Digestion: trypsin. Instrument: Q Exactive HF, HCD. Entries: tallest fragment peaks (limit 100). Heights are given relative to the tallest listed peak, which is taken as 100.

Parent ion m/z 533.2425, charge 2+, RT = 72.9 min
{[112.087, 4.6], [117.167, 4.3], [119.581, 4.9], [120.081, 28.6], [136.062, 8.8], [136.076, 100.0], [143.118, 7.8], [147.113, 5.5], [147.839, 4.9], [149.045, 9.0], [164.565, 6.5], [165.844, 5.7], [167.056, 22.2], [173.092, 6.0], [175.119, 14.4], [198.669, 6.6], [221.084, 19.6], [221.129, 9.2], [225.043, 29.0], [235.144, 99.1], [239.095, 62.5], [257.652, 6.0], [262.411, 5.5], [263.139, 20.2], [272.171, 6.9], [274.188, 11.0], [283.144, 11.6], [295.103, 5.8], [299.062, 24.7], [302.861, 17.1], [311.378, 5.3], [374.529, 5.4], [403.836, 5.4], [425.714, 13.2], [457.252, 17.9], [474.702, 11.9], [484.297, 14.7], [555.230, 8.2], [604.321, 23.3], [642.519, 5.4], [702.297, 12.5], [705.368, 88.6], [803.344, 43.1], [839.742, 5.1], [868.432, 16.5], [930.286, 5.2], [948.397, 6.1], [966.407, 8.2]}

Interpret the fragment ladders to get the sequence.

From precursor m/z 533.2425 and charge 2+, the neutral mass comes to 1064.470 Da.

y series | from C-terminus | start H2O + H+ (19.018):
y1 175.119: +156.101 = R
y2 274.188: +99.069 = V
y 555.230: +281.042 = an open gap
y 702.297: +147.067 = F
y 803.344: +101.047 = T
y 966.407: +163.063 = Y
The whole peptide (MH+) lies 99.07 above the last y ion, matching V

These steps get as far as VYTF<281.042>VR, leaving the gaps open.

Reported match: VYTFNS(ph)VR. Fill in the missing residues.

281.042: NS(ph), 281.041 by calculation
Its calculated mass is 1064.469 Da, and the precursor gives 1064.470.

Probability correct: 99%
Identified fragments: 112.087 [immonium R-NH3]; 120.081 [immonium F]; 136.076 [immonium Y]; 175.119 [y1]; 235.144 [a2]; 263.139 [b2]; 274.188 [y2]; 457.252 [y4-H3PO4]; 474.702 [y7-H2O^2+]; 555.230 [y4]; 604.321 [y5-H3PO4]; 702.297 [y5]; 705.368 [y6-H3PO4]; 803.344 [y6]; 868.432 [y7-H3PO4]; 948.397 [y7-H2O]; 966.407 [y7]